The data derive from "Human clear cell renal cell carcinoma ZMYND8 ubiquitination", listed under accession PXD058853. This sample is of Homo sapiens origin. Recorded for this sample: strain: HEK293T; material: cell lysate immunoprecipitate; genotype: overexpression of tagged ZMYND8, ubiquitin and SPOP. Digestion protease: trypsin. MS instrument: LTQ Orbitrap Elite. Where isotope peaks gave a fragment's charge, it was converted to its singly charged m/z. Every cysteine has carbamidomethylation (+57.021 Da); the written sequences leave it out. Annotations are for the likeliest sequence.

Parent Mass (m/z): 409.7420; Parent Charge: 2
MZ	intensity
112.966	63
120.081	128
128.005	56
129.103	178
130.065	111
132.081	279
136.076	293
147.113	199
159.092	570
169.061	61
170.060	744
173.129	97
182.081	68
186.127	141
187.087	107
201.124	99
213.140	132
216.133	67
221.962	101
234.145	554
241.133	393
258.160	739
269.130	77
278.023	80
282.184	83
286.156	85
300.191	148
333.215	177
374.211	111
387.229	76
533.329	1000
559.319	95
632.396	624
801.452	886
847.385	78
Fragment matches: 129.103 is y1-H2O, 147.113 is y1, 159.092 is immonium W, 173.129 is int. SL-CO, 201.124 is int. SL, 216.133 is y2-H2O, 234.145 is y2, 258.160 is a2, 282.184 is int. VSL-H2O, 286.156 is b2, 300.191 is int. VSL, 333.215 is y3, 533.329 is y5, 632.396 is y6
Top hit: WVSLVSK
Conf.: very high
Close rivals: none
Theoretical neutral mass: 817.4698 Da | Precursor error: -0.4 ppm | Intensity explained: 53% | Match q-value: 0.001 | Protein: Pre-mRNA-splicing factor SPF27 (BCAS2, O75934) | Residues: 185-191 | Neutral mass: 817.469 Da | Termini: one end was not made by the enzyme | Order not fixed by the main ion series: S3-L4